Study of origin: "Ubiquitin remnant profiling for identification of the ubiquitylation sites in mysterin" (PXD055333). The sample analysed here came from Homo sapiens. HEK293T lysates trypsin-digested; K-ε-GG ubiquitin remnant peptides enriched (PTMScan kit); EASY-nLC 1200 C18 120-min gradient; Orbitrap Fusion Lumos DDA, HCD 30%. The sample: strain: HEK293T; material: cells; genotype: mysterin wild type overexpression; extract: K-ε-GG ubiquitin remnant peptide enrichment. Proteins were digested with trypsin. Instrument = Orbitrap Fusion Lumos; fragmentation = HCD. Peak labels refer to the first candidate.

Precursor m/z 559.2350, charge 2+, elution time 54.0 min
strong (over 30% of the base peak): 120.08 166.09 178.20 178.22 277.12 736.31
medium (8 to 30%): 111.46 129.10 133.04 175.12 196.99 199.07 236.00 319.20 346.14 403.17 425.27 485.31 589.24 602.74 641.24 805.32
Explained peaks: 166.09 y1, 589.24 b4, 736.31 b5, 277.12 y2-H2O, 805.32 b6-H2O, 403.17 b6-H2O++, 133.04 a1, 120.08 immonium F
Candidate sequences:
1. C(cam)GK(gg)EFSEF	90%
Molecular formula: C48H68N12O17S | Monoisotopic mass: 1116.4546 Da | Error: +0.7 ppm | Matched intensity: 54% | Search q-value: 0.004 | Source protein: cAMP-dependent protein kinase catalytic subunit alpha (PRKACA, P17612) | Taxon: Homo sapiens | Measured neutral mass: 1116.455 Da